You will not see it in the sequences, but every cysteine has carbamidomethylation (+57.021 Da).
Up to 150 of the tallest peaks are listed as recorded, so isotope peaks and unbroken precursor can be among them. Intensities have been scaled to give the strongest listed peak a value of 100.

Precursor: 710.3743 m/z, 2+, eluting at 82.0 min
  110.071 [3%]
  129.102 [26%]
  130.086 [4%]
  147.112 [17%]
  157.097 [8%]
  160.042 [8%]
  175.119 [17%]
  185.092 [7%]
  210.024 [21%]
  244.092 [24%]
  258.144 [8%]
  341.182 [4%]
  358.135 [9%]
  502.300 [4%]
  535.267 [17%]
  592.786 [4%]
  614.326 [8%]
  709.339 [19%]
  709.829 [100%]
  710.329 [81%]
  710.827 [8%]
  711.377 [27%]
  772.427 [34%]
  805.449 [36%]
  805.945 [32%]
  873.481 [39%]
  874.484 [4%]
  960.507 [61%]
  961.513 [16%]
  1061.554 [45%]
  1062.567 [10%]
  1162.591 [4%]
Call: VGTTTSTGNVDLVR
Probability: 99%
Cleavages seen: 8 of 13
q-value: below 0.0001
Protein match: Alcohol dehydrogenase, zinc-containing (PP_2988, Q88IL1)
Location: 178-191
Species: Pseudomonas putida
Residues whose order the peaks leave open: V1-G2, G8-V10, D11-V13
Assigned peaks:
m/z 129.10: a2
m/z 157.10: b2
m/z 175.12: y1
m/z 258.14: b3
m/z 341.18: b4-H2O
m/z 502.30: y4
m/z 772.43: y7
m/z 873.48: y8
m/z 874.48: y8 iso1
m/z 960.51: y9
m/z 961.51: y9 iso1
m/z 1061.55: y10
m/z 1062.57: y10 iso1
m/z 1162.59: y11

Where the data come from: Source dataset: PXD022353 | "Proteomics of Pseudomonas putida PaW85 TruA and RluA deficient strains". This one is from Pseudomonas putida KT2440. Sample details: strain: PaW85 (KT2440 isogenic); material: whole cells; genotype: rluA deletion; medium: M9 glucose + casamino acids; time: mid-log phase. Cleavage enzyme: trypsin. MS instrument: LTQ Orbitrap XL.